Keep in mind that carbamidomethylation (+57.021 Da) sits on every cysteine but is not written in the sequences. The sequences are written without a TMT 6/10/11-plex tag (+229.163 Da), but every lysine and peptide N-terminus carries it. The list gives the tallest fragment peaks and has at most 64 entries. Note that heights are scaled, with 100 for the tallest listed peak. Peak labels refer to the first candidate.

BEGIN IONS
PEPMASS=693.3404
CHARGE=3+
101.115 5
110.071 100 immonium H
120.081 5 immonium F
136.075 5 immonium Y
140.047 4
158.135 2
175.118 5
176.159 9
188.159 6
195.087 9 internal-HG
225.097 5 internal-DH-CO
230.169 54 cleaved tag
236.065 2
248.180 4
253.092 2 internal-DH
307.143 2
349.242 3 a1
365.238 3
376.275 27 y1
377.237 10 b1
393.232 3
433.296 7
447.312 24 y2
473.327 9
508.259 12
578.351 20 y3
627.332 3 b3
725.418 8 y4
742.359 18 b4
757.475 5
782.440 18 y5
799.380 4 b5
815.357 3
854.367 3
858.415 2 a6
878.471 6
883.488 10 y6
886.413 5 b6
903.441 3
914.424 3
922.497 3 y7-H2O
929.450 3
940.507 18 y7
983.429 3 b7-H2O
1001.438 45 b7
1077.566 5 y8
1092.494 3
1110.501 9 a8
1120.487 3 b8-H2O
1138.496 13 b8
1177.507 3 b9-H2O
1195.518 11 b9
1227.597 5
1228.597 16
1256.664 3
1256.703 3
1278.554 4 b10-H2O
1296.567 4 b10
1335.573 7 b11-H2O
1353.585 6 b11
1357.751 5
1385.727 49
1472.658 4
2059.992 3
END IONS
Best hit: FYSDGSDHGTGFMAK (confidence 99%)
Precursor error: +0.6 ppm
Bonds covered: 13 of 14
From protein: CUB domain-containing protein (NEMVEDRAFT_v1g232647, A7S3L6)
Protein positions: 136-150
Species: Nematostella vectensis

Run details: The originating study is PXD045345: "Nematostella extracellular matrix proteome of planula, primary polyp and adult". The biological source of the sample is Nematostella vectensis. The sample: material: decellularized mesoglea (extracellular matrix). The proteins were cleaved with trypsin. Analysis was carried out on Q Exactive.